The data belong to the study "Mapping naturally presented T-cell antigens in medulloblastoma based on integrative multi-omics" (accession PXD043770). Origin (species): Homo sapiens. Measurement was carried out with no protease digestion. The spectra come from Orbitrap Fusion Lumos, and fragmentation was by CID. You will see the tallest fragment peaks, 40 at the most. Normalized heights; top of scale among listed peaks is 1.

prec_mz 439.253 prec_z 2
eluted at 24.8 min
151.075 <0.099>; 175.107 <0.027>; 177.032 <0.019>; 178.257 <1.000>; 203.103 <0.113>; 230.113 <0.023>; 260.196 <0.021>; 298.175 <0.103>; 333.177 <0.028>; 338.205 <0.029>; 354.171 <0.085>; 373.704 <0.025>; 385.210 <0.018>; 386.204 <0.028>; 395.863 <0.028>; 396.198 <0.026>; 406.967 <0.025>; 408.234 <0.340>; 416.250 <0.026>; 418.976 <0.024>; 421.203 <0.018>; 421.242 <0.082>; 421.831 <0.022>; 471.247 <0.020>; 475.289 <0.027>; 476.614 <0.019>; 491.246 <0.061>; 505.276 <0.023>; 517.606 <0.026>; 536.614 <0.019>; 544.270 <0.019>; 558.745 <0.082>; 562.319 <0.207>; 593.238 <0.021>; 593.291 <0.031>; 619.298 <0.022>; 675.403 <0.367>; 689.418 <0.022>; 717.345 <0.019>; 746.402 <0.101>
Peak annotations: 175.107 -> a2 | 203.103 -> b2 | 260.196 -> y2 | 298.175 -> b3-18 | 338.205 -> y6^2+ | 373.704 -> b7^2+ | 385.210 -> b4-18 | 475.289 -> y4 | 562.319 -> y5 | 675.403 -> y6 | 746.402 -> b7
Possible peptides:
  TTISSQKI (99%)
Modified residues: none; Monoisotopic mass: 876.4916 Da; Matched intensity: 32%; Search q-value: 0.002; From protein: Alpha-internexin (INA, Q16352)